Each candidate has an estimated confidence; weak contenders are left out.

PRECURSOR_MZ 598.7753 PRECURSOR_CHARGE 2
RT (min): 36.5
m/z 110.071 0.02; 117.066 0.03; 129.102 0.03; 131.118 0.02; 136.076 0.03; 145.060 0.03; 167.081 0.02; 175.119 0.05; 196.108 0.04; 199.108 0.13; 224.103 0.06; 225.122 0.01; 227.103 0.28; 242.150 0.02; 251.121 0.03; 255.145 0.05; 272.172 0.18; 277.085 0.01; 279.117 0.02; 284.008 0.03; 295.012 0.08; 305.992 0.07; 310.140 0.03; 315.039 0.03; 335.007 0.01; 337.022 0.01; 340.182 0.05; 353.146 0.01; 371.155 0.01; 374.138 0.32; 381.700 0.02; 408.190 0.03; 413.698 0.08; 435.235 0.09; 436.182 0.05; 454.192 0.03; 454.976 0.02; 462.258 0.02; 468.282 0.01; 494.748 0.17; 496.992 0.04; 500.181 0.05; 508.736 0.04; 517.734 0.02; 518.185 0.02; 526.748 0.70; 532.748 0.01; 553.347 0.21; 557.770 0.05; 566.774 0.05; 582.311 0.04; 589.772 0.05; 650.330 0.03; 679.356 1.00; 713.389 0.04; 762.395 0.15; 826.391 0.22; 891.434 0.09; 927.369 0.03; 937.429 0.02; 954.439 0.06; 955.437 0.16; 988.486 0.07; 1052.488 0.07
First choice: GSPEM[+15.9949]PFYPR (99%)
Modifications: oxidation on M5; Precursor mass error: +2.4 ppm; Share of listed intensity explained: 78%; Backbone bonds with an ion: 7 of 9; Protein: PR domain zinc finger protein 1 (PRDM1, O75626); Position in protein: 287-296; Protein's organism: Homo sapiens; Measured neutral mass: 1195.536 Da; Residues whose order the peaks leave open: G1-S2, P6-F7
Fragment assignments:
  117.066 a2
  136.076 imm Y
  145.060 b2
  175.119 y1
  199.108 internal PE-CO
  224.103 b3-H2O
  227.103 internal PE
  255.145 y2-NH3
  272.172 y2
  277.085 internal EM[+15.9949]
  340.182 y5++
  353.146 b4-H2O
  371.155 b4
  374.138 internal PEM[+15.9949]
  381.700 y6-CH4SO++
  408.190 internal PFY
  413.698 y6++
  435.235 y3
  454.192 b5-CH4SO
  494.748 y8-CH4SO++
  500.181 b5-H2O
  526.748 y8++
  566.774 precursor-CH4SO++
  589.772 precursor-H2O++
  679.356 y5
  762.395 y6-CH4SO
  826.391 y6
  891.434 y7-CH4SO
  937.429 y7-H2O
  955.437 y7
  988.486 y8-CH4SO
  1052.488 y8

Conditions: Source species: Homo sapiens. Digestion enzyme: trypsin. Fragment ions were generated by HCD.